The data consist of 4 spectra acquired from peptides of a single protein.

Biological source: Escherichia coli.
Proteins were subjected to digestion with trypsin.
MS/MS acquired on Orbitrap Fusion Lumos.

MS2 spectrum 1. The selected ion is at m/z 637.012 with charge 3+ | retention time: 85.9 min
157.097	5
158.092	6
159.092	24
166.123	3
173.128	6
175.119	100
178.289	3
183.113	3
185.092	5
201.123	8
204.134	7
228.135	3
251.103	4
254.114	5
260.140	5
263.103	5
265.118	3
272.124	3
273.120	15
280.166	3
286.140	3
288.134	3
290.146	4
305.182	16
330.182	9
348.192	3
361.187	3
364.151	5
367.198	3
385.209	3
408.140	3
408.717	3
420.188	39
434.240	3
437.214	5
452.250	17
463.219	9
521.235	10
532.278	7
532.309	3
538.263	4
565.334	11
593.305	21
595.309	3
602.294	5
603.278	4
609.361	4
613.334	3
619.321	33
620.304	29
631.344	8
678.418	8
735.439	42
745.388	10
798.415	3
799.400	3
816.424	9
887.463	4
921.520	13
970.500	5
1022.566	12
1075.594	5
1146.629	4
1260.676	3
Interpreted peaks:
  204.134 y2
  305.182 y3
  452.250 y4
  565.334 y5
  678.418 y6
  735.439 y7
  921.520 y8
  1022.566 y9
  185.092 b2
  272.124 b3
  385.209 b4
  532.278 b5
  631.344 b6
  745.388 b7
  816.424 b8
  887.463 b9
  434.240 y4-H2O
  1075.594 y10-H2O
  1146.629 y11-H2O
  1260.676 y12-H2O
  254.114 b3-H2O
  367.198 b4-H2O
  613.334 b6-H2O
  798.415 b8-H2O
  799.400 b8-NH3
  970.500 b10-H2O
  157.097 a2
  330.182 int. SLF-H2O
  348.192 int. SLF
  361.187 int. FVN
  159.092 immonium W
Match: SPSLFVNAATWGLLFTGK
P(correct): 99%
Competing matches: none found

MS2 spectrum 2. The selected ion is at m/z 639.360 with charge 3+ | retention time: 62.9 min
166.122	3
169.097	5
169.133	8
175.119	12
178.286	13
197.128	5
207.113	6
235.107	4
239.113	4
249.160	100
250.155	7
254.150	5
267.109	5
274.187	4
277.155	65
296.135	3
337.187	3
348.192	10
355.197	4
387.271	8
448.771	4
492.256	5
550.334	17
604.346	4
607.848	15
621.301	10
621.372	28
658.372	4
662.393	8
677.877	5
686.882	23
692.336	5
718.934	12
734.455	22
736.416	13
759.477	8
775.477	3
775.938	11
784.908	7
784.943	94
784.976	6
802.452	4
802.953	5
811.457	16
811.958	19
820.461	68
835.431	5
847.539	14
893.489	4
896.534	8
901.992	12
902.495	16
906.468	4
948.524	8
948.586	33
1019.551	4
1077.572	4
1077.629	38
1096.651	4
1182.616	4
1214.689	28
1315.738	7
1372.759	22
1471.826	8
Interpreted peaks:
  175.119 y1
  274.187 y2
  387.271 y3
  550.334 y4
  621.372 y5
  734.455 y6
  847.539 y7
  948.586 y8
  1077.629 y9
  1214.689 y10
  607.848 y10 2+
  1315.738 y11
  658.372 y11 2+
  1372.759 y12
  686.882 y12 2+
  1471.826 y13
  736.416 y13 2+
  784.943 y14 2+
  820.461 y15 2+
  901.992 y16 2+
  277.155 b2
  348.192 b3
  1182.616 b11
  604.346 y5-NH3
  677.877 y12-H2O 2+
  775.938 y14-H2O 2+
  811.457 y15-H2O 2+
  249.160 a2
  169.097 int. AP
  169.133 int. PV-CO
  197.128 int. PV
  207.113 int. YA-CO
  235.107 int. YA
  239.113 int. TH
  254.150 int. PVG
  267.109 int. HE
  296.135 int. GTH
  355.197 int. PVGT
  492.256 int. PVGTH
  621.301 int. PVGTHE
  811.958 y15-H2O 2+ isotope
  902.495 y16 2+ isotope
Match: IYAPVGTHETLLAYLVR
P(correct): 99%
Competing matches: none found

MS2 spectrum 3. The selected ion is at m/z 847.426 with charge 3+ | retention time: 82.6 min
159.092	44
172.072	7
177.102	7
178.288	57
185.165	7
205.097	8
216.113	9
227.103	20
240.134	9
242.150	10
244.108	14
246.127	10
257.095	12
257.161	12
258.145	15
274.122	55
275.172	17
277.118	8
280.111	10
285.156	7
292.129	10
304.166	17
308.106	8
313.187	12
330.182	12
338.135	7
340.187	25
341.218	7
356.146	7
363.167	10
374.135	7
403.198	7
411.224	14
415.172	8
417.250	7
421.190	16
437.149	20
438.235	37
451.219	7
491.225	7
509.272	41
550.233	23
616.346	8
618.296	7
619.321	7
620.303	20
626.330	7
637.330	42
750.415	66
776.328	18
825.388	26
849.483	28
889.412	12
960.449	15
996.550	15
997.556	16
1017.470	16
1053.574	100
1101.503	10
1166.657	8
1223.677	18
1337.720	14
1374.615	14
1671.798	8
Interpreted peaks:
  275.172 y2
  438.235 y3
  509.272 y4
  637.330 y5
  750.415 y6
  849.483 y7
  996.550 y8
  1053.574 y9
  1166.657 y10
  1223.677 y11
  1337.720 y12
  274.122 b2
  421.190 b3
  550.233 b4
  776.328 b6
  889.412 b7
  960.449 b8
  1017.470 b9
  1374.615 b12
  257.161 y2-H2O
  258.145 y2-NH3
  620.303 y5-NH3
  246.127 a2
  172.072 int. NG
  177.102 int. GF-CO
  205.097 int. GF
  216.113 int. GW-CO
  227.103 int. EP
  242.150 int. IQ
  244.108 int. GW
  277.118 int. FE
  280.111 int. C[Carbamidomethyl]F-CO
  285.156 int. NGI
  292.129 int. YQ
  304.166 int. GFV
  308.106 int. C[Carbamidomethyl]F
  313.187 int. IQA
  338.135 int. EPE-H2O
  340.187 int. PEL
  341.218 int. VIQ
  356.146 int. EPE
  363.167 int. QAY
  411.224 int. PELA
  415.172 int. GWNG
  417.250 int. IGFV
  437.149 int. C[Carbamidomethyl]FE
  491.225 int. QAYQ
  159.092 immonium W
  997.556 y8 isotope
Match: LC[Carbamidomethyl]FEPELAGWNGIGFVIQAYQK
P(correct): 99%
Competing matches: none found

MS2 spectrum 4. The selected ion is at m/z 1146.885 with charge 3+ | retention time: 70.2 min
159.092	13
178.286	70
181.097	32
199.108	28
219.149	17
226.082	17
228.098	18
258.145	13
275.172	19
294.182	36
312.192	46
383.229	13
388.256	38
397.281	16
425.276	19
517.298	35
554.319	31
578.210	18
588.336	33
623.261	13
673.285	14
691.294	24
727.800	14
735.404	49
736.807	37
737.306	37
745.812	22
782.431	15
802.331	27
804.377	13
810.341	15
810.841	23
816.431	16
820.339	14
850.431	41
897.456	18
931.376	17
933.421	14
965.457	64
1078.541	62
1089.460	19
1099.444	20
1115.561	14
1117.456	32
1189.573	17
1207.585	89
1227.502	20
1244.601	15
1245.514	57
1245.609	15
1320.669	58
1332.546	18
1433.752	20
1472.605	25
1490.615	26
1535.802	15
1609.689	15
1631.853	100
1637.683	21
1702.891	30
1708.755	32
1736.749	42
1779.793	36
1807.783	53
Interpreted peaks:
  275.172 y2
  388.256 y3
  517.298 y4
  588.336 y5
  735.404 y6
  850.431 y7
  965.457 y8
  1078.541 y9
  1207.585 y10
  1320.669 y11
  1433.752 y12
  1631.853 y14
  816.431 y14 2+
  1702.891 y15
  802.331 b7
  931.376 b8
  1117.456 b9
  1245.514 b10
  623.261 b10 2+
  1332.546 b11
  1490.615 b13
  745.812 b13 2+
  1637.683 b14
  1736.749 b15
  1807.783 b16
  258.145 y2-NH3
  1189.573 y10-H2O
  226.082 b2-H2O
  1099.444 b9-H2O
  1227.502 b10-H2O
  1472.605 b13-H2O
  736.807 b13-H2O 2+
  810.341 b14-H2O 2+
  1089.460 a9
  1609.689 a14
  1708.755 a15
  1779.793 a16
  181.097 int. PT-H2O
  199.108 int. PT
  294.182 int. PTL-H2O
  312.192 int. PTL
  383.229 int. APTL
  425.276 int. PTLI
  554.319 int. PTLIE
  159.092 immonium W
  737.306 b13-H2O 2+ isotope
  810.841 b14-H2O 2+ isotope
Match: ENSEDAREWQSGTFVAPTLIELDDFAELQK
P(correct): 99%
Competing matches: none found

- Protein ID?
  Bifunctional protein PutA (putA, P09546).

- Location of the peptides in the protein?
  SPSLFVNAATWGLLFTGK (201-218), LCFEPELAGWNGIGFVIQAYQK (387-408), IYAPVGTHETLLAYLVR (539-555), ENSEDAREWQSGTFVAPTLIELDDFAELQK (988-1017).

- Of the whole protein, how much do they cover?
  In residues: 87 of 1320, or 7%.